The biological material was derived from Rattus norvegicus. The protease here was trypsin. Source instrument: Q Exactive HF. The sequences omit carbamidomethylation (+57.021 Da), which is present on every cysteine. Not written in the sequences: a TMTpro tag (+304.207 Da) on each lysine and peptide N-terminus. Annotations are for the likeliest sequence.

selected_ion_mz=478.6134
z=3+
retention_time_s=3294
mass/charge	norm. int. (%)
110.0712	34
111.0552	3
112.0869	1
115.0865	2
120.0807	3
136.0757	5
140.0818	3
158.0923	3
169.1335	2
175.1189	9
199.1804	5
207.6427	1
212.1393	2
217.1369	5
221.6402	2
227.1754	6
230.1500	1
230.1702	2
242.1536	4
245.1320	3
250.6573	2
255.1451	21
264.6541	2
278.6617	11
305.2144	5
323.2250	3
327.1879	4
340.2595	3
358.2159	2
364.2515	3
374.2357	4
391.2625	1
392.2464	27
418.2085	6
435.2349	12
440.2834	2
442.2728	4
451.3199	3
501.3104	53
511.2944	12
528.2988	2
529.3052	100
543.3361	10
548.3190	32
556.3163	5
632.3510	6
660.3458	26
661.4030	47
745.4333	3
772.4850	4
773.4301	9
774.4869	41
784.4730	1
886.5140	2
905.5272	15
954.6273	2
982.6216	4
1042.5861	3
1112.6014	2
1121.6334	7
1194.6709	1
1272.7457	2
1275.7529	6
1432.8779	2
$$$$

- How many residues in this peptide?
  Peptide length = 9 residues.

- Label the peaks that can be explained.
  175.1189 is y1 +R | 435.2349 is y3 +YP | 548.3190 is y4 +L | 661.4030 is y5 +L | 774.4869 is y6 +L | 905.5272 is y7 +M | 1042.5861 is y8 +H | 392.2464 is b1 +S | 529.3052 is b2 +H | 660.3458 is b3 +M | 773.4301 is b4 +L | 886.5140 is b5 +L | 158.0923 is y1-17 | 255.1451 is y2-17 | 418.2085 is y3-17 | 511.2944 is b2-18 | 364.2515 is a1 | 501.3104 is a2 | 632.3510 is a3 | 745.4333 is a4 | 199.1804 is internal LL-28 | 217.1369 is internal ML-28 | 227.1754 is internal LL | 245.1320 is internal ML | 340.2595 is internal LLL | 358.2159 is internal MLL | 110.0712 is immonium H | 112.0869 is immonium R-17 | 136.0757 is immonium Y | 305.2144 is cleaved tag

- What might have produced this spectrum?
  SHMLLLYPR
Estimated confidence: 99%

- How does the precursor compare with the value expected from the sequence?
  theoretical_mz=478.6135; error=-0.1 ppm.

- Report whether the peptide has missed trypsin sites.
  None.

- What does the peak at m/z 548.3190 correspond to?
  The ion at m/z 548.3190 is y4, corresponding to the last 4 residues (LYPR), charge 1+.